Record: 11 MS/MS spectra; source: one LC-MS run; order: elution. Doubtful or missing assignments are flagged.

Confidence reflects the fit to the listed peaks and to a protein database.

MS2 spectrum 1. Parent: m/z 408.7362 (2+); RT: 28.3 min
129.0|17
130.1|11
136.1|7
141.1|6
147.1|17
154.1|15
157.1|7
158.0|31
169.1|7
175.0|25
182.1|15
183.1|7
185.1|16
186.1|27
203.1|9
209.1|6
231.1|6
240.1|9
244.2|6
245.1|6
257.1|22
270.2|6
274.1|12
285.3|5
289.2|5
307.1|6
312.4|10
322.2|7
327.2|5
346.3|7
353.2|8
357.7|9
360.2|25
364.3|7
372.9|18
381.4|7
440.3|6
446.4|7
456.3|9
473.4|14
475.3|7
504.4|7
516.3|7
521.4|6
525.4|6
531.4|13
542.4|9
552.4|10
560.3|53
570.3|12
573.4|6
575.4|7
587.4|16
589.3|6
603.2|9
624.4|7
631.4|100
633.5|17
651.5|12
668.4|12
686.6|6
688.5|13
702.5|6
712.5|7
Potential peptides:
- NAASLVNK [probable]
Theoretical neutral mass: 815.4501 Da | Backbone bonds with an ion: 6 of 7 | Source protein: Alanine--tRNA ligase (CGC20_16100, A0A3Q8ICG8) | Protein positions: 199-206 | Taxon: Leishmania donovani
What each peak is:
631.4 → y6
560.3 → y5
158.0 → a2
186.1 → b2
360.2 → y3
257.1 → b3
147.1 → y1
129.0 → y1-H2O
473.4 → y4
240.1 → b3-NH3
456.3 → y4-NH3
169.1 → b2-NH3
702.5 → y7
244.2 → y2-NH3
327.2 → b4-NH3

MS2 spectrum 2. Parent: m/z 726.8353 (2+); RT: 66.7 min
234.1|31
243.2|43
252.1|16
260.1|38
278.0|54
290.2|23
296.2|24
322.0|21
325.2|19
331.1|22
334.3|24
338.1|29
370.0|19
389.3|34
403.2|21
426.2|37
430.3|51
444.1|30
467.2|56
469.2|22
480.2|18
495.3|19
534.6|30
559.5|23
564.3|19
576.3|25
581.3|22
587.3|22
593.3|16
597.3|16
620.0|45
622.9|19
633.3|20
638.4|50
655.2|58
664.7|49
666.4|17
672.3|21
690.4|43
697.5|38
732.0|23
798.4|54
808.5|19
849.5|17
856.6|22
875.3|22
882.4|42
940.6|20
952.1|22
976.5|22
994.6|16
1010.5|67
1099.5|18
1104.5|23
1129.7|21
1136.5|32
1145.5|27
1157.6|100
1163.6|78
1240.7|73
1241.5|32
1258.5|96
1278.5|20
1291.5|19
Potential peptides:
- GHTFQNISYDDR [secure]
Theoretical neutral mass: 1451.6430 Da | Backbone bonds with an ion: 7 of 11
What each peak is:
1157.6 → y9
1258.5 → y10
1163.6 → b10
1010.5 → y8
655.2 → y5
798.4 → b7
882.4 → y7
1145.5 → b10-H2O
296.2 → b3
290.2 → y2
1278.5 → b11

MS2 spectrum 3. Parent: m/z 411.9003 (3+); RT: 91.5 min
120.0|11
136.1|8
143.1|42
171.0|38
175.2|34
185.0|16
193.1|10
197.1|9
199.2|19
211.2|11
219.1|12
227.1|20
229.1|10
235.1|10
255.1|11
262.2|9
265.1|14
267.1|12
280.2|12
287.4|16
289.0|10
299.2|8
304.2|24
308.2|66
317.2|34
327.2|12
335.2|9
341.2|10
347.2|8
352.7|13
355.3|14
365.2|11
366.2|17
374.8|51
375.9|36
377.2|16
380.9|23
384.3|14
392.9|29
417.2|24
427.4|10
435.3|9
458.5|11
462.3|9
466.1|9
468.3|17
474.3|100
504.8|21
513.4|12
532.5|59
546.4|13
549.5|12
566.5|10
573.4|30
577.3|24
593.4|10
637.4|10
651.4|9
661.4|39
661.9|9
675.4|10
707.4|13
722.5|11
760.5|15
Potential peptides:
- YRPLMVGIER [probable]
Theoretical neutral mass: 1232.6700 Da | Backbone bonds with an ion: 5 of 9
What each peak is:
474.3 → y4
661.4 → b5
175.2 → y1
573.4 → y5
304.2 → y2
417.2 → y3 or b3
380.9 → b6^2
287.4 → y5^2
760.5 → b6
352.7 → y6^2
136.1 → Imm-Y

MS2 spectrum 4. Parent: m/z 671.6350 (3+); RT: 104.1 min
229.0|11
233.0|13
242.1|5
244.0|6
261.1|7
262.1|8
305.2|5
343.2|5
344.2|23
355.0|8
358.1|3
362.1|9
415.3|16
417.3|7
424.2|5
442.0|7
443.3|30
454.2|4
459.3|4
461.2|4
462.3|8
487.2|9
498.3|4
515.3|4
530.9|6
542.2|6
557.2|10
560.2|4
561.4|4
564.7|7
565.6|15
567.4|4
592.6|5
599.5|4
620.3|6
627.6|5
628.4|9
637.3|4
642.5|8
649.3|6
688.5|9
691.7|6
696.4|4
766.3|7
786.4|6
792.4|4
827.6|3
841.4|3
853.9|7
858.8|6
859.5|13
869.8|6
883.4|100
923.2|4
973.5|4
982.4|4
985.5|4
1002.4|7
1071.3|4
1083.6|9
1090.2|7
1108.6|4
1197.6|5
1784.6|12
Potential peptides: not identified

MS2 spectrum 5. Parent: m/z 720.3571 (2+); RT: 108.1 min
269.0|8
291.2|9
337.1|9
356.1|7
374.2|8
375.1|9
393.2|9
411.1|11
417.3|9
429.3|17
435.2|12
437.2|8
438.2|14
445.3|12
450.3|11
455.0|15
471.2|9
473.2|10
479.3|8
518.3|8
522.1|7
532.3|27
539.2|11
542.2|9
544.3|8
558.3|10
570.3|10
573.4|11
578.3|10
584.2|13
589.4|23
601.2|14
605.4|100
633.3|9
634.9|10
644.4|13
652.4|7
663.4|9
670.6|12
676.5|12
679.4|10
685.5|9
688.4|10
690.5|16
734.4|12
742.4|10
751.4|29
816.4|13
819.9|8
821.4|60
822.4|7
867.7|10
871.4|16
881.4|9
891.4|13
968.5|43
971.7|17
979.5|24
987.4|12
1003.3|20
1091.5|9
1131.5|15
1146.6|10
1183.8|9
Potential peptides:
- QQNTFSAMLQSGK [probable]
Theoretical neutral mass: 1438.6875 Da | Backbone bonds with an ion: 6 of 12
What each peak is:
821.4 → y8
968.5 → y9
532.3 → y5
1131.5 → b10-H2O
601.2 → b5-H2O
891.4 → b8-NH3
734.4 → y7
688.4 → b6-H2O
291.2 → y3
663.4 → y6
822.4 → y8 M+1

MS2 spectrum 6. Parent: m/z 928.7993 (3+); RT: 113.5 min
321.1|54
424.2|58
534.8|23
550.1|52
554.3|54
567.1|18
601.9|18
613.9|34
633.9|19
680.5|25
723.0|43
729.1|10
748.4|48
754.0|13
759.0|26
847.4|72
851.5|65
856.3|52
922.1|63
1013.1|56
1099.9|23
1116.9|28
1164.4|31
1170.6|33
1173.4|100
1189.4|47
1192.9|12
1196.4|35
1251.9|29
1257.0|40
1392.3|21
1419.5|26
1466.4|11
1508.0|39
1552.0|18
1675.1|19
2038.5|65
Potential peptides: no confident match

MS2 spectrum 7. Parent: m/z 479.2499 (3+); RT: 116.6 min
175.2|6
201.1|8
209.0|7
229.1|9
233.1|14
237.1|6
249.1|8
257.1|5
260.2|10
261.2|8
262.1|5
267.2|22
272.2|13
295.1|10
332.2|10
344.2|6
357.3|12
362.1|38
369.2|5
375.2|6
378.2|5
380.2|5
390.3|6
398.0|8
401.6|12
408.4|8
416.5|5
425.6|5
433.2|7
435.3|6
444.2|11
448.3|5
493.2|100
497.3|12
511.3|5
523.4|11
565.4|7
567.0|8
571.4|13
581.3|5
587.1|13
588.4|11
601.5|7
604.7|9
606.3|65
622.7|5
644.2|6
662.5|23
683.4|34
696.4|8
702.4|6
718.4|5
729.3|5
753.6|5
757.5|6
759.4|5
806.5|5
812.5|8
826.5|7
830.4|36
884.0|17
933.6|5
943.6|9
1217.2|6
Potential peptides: no peptide assigned

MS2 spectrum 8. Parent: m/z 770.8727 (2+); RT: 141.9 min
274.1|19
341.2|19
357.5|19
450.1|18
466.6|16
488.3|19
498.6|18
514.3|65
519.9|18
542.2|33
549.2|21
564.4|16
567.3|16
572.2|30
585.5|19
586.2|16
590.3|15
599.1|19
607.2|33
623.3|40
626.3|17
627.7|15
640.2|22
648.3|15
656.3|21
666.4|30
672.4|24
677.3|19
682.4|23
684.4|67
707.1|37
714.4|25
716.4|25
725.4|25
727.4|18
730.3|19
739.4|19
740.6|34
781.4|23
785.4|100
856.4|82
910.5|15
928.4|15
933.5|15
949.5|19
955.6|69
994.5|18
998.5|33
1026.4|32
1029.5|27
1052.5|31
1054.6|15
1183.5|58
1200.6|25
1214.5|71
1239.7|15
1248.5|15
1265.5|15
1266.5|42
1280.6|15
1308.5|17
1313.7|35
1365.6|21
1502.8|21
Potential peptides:
- NIIGNTFMTVC(cam)DR [probable]
Theoretical neutral mass: 1539.7174 Da | Backbone bonds with an ion: 8 of 12
What each peak is:
1313.7 → y11
572.2 → y9^2
1029.5 → y8
1200.6 → y10
781.4 → y6
549.2 → y4
341.2 → b3
450.1 → y3
928.4 → y7
910.5 → y7-H2O

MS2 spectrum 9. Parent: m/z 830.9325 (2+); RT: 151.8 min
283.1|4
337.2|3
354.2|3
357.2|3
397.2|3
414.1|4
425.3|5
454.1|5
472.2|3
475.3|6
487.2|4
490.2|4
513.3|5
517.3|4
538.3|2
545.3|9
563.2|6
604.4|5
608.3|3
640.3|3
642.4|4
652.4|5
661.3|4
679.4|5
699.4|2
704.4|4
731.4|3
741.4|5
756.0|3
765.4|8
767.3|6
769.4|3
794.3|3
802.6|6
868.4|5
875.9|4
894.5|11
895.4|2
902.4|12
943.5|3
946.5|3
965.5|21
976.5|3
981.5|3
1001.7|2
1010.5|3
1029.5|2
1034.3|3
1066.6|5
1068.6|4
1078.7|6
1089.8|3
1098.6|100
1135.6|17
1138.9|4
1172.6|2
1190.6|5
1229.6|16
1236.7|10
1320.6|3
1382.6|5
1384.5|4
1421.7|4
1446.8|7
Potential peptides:
- APANATGLAELNSYLR [probable]
- TLGC(cam)MPVANLENLTK [outside chance]
The evidence is split between these peptides.
Theoretical neutral mass: 1659.8580 Da | Backbone bonds with an ion: 9 of 15 | Source protein: Alpha/beta hydrolase family protein (CGC20_20545, A0A504XHE0) | Protein positions: 141-156 | Taxon: Leishmania donovani
What each peak is under the best match:
965.5 → y8
1135.6 → y10
894.5 → y7
1236.7 → y11
765.4 → y6
1078.7 → y9
652.4 → y5
425.3 → b5
679.4 → b8-NH3
397.2 → a5
354.2 → b4
337.2 → b4-NH3
538.3 → y4
895.4 → y7 M+1

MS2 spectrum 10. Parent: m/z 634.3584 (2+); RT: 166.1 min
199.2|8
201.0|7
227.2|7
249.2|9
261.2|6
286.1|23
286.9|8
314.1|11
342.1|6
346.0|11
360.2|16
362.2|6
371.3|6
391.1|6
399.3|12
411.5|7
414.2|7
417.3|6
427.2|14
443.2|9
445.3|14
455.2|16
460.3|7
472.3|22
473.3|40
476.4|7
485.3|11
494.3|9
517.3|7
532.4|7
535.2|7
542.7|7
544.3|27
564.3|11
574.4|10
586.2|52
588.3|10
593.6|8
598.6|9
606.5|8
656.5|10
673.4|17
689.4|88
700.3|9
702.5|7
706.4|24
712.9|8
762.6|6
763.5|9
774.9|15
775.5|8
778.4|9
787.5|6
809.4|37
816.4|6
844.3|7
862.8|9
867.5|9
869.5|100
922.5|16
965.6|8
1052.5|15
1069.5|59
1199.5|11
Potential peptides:
- VVFLDAESLFK [uncertain]
What each peak is:
1069.5 → y9
809.4 → y7
922.5 → y8
1052.5 → y9-NH3
346.0 → b3
574.4 → b5
494.3 → y4
199.2 → b2
535.2 → y9^2
476.4 → y4-H2O

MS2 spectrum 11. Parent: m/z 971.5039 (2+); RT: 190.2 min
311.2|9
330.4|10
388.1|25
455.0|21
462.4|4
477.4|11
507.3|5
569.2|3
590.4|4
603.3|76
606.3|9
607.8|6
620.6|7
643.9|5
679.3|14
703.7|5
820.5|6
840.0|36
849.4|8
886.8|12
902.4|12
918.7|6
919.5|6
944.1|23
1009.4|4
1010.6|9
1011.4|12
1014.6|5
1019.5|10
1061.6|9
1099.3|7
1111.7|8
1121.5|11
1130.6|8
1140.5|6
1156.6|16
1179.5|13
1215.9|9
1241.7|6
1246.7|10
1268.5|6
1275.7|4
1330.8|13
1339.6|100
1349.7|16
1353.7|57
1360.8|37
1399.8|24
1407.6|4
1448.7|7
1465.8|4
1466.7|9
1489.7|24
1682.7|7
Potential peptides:
- FLTDLPVFC(cam)FVPPAYR [favoured]
What each peak is:
1339.6 → b11
603.3 → y5
1156.6 → y9
477.4 → b4
849.4 → y7
1448.7 → y12-NH3
1009.4 → y8
1465.8 → y12
590.4 → b5

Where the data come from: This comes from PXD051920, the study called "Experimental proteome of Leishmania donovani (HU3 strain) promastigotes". The sample was prepared from Leishmania donovani. Recorded for this sample: strain: HU3; material: promastigote cells; time: mid-logarithmic growth phase; medium: RPMI with 10% fetal bovine serum and hemin. Cleavage enzyme: trypsin. The instrument used was LTQ Orbitrap Velos. Fragment m/z values are accurate only to about 0.5.